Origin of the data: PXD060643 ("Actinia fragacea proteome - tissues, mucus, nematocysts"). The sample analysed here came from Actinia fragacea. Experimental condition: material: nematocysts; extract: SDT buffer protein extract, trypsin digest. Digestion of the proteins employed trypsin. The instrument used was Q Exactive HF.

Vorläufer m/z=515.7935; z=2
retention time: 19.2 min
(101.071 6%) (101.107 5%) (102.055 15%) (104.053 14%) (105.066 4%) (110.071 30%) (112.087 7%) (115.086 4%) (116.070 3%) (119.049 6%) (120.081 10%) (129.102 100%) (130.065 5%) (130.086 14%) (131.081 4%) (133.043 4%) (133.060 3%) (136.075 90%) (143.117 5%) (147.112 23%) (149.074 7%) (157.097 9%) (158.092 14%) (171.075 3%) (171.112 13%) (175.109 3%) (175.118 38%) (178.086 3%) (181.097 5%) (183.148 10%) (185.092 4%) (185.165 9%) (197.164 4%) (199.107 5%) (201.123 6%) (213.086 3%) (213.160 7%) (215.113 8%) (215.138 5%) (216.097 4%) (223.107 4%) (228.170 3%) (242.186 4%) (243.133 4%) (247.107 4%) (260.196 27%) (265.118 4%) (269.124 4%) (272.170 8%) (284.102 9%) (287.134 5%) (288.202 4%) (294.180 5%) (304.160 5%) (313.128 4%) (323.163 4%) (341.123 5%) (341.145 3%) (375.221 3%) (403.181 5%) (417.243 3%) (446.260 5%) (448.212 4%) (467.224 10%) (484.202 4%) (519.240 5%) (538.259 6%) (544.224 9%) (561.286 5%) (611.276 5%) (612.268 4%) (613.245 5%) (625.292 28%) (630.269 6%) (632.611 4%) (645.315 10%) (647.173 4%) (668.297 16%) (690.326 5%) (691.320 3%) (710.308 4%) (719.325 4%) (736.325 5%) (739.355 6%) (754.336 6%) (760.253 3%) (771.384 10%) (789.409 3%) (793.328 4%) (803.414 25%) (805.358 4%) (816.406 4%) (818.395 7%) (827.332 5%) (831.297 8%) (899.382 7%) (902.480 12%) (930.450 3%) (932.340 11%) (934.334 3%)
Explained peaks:
ion	m/z
y1 +K	147.11
y2 +L	260.20
y3 +D	375.22
y4 +A	446.26
y5 +D	561.29
y6 +E	690.33
y7 +L	803.41
y8 +V	902.48
b2 +KV	228.17
b7	771.38
y1-H2O	129.10
y1-NH3	130.09
y2-H2O	242.19
a1	101.11
imm E	102.06
Interpretation: KVLEDADLK
Confidence: 99%
Modifications: none
Molecular formula: C45H79N11O16
Calculated monoisotopic mass: 1029.5706 Da
Precursor mass error: +1.8 ppm
Intensity explained: 29%
Backbone bonds with an ion: 8 of 8
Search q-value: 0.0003
Protein match: Endoplasmic reticulum chaperone BIP (LOC116298213, A0A6P8IAZ2)
Precursor neutral mass: 1029.572 Da